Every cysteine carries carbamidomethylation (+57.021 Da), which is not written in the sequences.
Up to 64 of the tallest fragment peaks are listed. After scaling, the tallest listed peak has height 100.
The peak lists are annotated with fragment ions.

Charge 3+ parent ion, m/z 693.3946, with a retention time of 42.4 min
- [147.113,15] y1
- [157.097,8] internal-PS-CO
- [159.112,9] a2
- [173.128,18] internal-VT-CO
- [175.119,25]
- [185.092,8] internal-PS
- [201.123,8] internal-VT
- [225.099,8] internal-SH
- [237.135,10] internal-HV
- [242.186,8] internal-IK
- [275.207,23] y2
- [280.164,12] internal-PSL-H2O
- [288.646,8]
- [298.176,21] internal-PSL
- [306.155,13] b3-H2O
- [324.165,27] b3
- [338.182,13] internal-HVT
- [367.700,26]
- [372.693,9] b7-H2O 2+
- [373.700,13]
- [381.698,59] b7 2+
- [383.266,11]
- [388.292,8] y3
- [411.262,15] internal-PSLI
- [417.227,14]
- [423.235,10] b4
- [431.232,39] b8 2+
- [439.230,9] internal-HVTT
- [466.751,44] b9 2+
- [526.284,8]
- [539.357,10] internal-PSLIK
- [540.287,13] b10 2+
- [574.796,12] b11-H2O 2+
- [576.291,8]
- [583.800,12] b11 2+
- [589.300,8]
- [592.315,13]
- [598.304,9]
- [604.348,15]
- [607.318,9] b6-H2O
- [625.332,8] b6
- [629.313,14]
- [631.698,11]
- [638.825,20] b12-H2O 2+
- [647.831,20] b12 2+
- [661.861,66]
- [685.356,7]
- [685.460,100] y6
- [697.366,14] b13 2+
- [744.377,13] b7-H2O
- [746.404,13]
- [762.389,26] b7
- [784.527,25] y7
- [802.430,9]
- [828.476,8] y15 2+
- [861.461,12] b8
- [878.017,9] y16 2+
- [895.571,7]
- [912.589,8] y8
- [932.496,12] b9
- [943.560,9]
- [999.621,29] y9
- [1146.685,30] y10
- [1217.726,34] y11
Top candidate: VSHVTTHVAFSQVPSLIKK
Match confidence: confident
Mods: none
Formula: C95H156N26O26
Theoretical neutral mass: 2077.1684 Da
Neutral mass: 2077.162 Da
Order not shown by the fragments: V1-H3, P14-L16

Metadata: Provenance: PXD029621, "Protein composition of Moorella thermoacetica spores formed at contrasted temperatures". Species: Moorella thermoacetica ATCC 39073. Sample details: strain: ATCC 39073; material: spores; treatment: sporulation at 55 °C; medium: meat liver agar; extract: total spore protein extract. The digestion used trypsin. Spectra were acquired by HCD fragmentation; the instrument was Exactive Plus.